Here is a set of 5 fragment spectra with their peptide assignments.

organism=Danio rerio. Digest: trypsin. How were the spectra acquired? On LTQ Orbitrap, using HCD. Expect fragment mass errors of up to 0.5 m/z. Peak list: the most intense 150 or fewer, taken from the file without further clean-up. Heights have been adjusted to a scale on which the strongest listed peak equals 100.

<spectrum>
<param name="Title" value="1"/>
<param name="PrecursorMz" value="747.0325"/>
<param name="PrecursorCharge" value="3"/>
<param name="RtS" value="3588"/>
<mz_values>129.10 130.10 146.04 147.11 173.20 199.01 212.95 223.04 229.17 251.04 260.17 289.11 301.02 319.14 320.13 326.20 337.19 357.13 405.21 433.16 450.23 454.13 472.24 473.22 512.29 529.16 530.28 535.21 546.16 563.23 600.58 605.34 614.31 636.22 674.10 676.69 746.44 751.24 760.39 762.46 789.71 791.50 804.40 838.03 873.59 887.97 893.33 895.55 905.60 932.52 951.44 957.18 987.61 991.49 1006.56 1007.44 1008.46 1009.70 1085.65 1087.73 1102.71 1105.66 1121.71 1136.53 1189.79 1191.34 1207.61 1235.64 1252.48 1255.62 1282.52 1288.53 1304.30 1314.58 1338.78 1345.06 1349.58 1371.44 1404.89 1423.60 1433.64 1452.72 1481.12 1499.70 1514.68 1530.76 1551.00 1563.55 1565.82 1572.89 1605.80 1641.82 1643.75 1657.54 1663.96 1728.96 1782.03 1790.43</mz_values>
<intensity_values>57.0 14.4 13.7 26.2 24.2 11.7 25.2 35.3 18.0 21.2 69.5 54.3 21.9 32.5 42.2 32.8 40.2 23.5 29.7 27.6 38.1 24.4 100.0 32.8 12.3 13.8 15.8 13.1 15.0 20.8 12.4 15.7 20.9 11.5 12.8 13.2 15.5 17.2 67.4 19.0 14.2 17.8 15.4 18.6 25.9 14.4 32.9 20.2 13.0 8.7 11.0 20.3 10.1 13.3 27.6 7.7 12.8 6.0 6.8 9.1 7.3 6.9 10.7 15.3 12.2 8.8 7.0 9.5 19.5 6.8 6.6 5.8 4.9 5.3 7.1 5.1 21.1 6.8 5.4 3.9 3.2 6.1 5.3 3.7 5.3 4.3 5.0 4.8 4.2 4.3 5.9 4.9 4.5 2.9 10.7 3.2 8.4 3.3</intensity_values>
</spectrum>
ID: QAHILLDC(+57.02)GEDNIC(+57.02)KPDLK (very high)
PTMs: carbamidomethylation on C8 and carbamidomethylation on C14; Formula: C94H155N27O32S2; Monoisotopic mass: 2238.0773 Da; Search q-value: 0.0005; Taxon: Danio rerio; Order not fixed by the main ion series: Q1-H3, C14-K15, P16-D17
Fragment matches: 129.10: y1-H2O, 147.11: y1, 260.17: y2, 319.14: b3-H2O, 320.13: b3-NH3, 337.19: b3, 357.13: y3-H2O, 433.16: b4-NH3, 450.23: b4, 472.24: y4, 473.22: y4 isotope, 563.23: b5, 760.39: y6, 791.50: b7, 873.59: y7, 895.55: y15^2, 951.44: b8, 987.61: y8, 991.49: b9-NH3, 1008.46: b9, 1102.71: y9, 1252.48: b11, 1288.53: y11, 1349.58: b12-NH3, 1563.55: y13

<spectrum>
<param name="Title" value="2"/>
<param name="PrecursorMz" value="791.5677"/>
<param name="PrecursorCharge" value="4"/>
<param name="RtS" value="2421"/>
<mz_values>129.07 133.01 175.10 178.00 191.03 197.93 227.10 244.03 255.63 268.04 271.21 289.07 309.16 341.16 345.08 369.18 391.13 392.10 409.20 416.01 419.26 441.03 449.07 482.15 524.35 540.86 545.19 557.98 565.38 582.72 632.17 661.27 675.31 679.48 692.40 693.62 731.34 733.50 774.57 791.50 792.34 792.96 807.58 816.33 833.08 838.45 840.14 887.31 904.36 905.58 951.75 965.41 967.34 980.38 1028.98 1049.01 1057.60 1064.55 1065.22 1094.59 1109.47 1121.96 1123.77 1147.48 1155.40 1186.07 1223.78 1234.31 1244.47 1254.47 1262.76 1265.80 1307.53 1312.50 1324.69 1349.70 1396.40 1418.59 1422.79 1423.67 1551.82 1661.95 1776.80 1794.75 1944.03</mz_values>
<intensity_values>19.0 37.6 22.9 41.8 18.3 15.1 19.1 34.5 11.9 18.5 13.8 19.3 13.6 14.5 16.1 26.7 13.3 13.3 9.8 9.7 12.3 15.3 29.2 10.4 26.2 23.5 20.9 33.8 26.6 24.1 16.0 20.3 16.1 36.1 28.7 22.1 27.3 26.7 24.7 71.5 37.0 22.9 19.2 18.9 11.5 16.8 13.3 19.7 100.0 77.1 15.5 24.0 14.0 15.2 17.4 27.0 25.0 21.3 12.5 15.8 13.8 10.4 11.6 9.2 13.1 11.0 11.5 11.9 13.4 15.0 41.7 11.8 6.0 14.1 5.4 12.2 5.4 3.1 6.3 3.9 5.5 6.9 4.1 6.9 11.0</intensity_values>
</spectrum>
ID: C(+57.02)QC(+57.02)TEPGAFGDTC(+57.02)EKC(+57.02)PTC(+57.02)PDAC(+57.02)GTKR (very high)
PTMs: carbamidomethylation on C1, carbamidomethylation on C3, carbamidomethylation on C13, carbamidomethylation on C16, carbamidomethylation on C19 and carbamidomethylation on C23; Formula: C123H195N39O47S6; Monoisotopic mass: 3162.2392 Da; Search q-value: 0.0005; Taxon: Danio rerio; Order not fixed by the main ion series: C1-Q2, T4-E5, P6-T12, C13-C16, P17-T18, C19-D21, A22-K26
Fragment matches: 133.01: a1, 175.10: y1, 271.21: b2-H2O, 289.07: b2, 449.07: b3, 661.27: b5-H2O, 675.31: y6-NH3, 679.48: b5, 692.40: y6, 807.58: b14^2 or y7, 816.33: b7-NH3, 887.31: b8-NH3 or y8-NH3, 904.36: y8 or b8, 951.75: b16^2, 1064.55: y9, 1147.48: y10-H2O, 1262.76: y11, 1324.69: b12

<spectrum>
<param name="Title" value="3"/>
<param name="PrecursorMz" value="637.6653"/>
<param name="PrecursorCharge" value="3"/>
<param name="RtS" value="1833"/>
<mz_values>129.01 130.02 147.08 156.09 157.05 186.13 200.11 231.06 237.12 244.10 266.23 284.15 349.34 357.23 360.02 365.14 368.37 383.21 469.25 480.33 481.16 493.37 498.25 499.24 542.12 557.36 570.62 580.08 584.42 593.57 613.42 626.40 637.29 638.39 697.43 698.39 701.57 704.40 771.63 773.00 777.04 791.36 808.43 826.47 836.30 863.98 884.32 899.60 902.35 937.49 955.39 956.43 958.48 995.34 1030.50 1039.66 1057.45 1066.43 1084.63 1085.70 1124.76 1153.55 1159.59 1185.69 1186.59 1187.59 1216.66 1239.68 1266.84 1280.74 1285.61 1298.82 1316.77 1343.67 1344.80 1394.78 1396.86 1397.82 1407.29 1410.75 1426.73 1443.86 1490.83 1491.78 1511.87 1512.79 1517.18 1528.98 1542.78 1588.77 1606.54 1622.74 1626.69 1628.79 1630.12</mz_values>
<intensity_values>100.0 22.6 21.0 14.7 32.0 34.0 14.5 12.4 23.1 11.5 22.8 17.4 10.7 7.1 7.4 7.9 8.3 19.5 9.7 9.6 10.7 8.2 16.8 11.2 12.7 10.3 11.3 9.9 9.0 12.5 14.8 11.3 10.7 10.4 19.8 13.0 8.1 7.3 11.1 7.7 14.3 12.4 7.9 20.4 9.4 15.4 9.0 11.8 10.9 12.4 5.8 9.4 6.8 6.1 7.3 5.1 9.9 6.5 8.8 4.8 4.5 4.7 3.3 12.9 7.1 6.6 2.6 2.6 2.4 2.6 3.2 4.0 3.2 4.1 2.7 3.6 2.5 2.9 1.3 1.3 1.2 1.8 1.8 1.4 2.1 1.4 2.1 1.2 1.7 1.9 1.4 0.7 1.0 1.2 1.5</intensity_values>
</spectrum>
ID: LAGKENITEEEAKDVHK (very high)
PTMs: none; Formula: C81H135N23O30; Monoisotopic mass: 1909.9745 Da; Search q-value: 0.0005; Taxon: Danio rerio; Order not fixed by the main ion series: E5-N6
Fragment matches: 129.01: y1-H2O, 147.08: y1, 157.05: a2, 266.23: y2-H2O, 284.15: y2, 349.34: y6^2, 365.14: y3-H2O, 383.21: y3, 469.25: y8-H2O^2, 480.33: y4-H2O, 481.16: y4-NH3 or b5-H2O, 498.25: y4, 557.36: y14^3, 584.42: y10-H2O^2, 593.57: y10^2, 613.42: b6, 626.40: y5, 697.43: y6, 771.63: y13^2, 808.43: y7-H2O, 826.47: y7, 863.98: y15^2, 899.60: y16^2, 937.49: y8-H2O, 955.39: y8, 956.43: b9, 1066.43: y9-H2O, 1084.63: y9, 1185.69: y10, 1186.59: y10 isotope, 1280.74: y11-H2O, 1285.61: b12, 1298.82: y11, 1394.78: y12-H2O

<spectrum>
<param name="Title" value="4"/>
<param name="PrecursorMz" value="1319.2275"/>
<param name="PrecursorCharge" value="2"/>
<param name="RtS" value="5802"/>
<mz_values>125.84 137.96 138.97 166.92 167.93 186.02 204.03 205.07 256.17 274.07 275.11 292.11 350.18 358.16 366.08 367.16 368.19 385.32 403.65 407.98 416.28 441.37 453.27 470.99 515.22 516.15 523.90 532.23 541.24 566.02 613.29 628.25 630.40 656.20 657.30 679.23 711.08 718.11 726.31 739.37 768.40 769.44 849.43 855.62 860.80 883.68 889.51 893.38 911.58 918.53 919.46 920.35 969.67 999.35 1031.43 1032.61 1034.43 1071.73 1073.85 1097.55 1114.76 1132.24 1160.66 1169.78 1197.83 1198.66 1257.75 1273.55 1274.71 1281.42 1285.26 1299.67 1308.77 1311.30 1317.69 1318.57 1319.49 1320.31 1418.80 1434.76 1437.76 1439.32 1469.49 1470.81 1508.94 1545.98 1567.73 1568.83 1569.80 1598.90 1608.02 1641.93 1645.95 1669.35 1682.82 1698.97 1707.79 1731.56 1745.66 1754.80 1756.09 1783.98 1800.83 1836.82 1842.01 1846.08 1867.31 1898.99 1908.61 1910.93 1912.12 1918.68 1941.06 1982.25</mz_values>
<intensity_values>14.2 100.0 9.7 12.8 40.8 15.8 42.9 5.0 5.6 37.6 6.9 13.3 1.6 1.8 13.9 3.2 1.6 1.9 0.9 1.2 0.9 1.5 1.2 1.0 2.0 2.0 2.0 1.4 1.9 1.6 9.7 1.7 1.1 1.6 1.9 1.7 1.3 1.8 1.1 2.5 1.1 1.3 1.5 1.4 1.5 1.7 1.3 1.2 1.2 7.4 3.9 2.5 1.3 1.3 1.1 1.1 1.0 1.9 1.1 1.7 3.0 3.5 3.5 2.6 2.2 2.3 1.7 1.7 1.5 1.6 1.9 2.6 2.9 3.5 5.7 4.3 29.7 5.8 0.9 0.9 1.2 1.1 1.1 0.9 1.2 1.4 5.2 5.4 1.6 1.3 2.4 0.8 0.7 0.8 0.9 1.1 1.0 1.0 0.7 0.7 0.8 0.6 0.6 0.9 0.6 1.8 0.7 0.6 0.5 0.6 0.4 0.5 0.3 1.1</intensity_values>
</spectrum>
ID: LRDIDNGVFVQLVQANSPAALAGLR (high)
PTMs: none; Formula: C116H193N35O35; Monoisotopic mass: 2636.4398 Da; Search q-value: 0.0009; Taxon: Danio rerio; Order not fixed by the main ion series: L1-D5, N6-F9, V10-R25
Fragment matches: 613.29: b5, 918.53: y18-H2O^2, 1608.02: y16

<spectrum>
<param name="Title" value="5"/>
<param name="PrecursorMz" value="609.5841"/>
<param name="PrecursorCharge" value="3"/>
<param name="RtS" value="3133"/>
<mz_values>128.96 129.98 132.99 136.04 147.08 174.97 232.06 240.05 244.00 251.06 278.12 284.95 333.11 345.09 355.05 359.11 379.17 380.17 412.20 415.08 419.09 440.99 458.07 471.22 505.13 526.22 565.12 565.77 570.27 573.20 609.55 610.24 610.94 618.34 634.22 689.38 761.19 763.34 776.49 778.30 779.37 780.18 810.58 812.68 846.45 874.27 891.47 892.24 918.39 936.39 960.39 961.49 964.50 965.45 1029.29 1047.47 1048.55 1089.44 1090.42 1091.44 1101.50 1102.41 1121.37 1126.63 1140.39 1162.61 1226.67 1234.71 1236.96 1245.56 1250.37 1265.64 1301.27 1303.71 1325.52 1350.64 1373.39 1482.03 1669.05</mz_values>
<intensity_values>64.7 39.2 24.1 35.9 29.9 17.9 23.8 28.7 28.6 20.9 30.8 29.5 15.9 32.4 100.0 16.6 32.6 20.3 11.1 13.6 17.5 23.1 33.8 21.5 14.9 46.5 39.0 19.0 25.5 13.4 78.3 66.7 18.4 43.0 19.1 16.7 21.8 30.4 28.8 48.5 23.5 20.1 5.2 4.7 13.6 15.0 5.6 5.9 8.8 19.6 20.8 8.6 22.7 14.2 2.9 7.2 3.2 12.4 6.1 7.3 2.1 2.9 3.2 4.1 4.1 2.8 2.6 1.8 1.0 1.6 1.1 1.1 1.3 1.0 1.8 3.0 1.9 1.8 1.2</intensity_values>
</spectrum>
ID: KDTC(+57.02)EEQC(+57.02)SYFTMK (very high)
PTMs: carbamidomethylation on C4 and carbamidomethylation on C8; Formula: C75H115N19O28S3; Monoisotopic mass: 1825.7321 Da; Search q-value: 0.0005; Taxon: Danio rerio; Order not fixed by the main ion series: K1-D2, T3-C4
Fragment matches: 136.04: Imm-Y, 147.08: y1, 244.00: b2, 278.12: y2, 345.09: b3 or y5^2, 379.17: y3, 505.13: b4, 526.22: y4, 634.22: b5, 689.38: y5, 763.34: b6, 776.49: y6, 874.27: b7-NH3, 891.47: b7, 918.39: y7-H2O, 936.39: y7, 1047.47: y8-NH3, 1048.55: y8-NH3 isotope, 1121.37: b9-NH3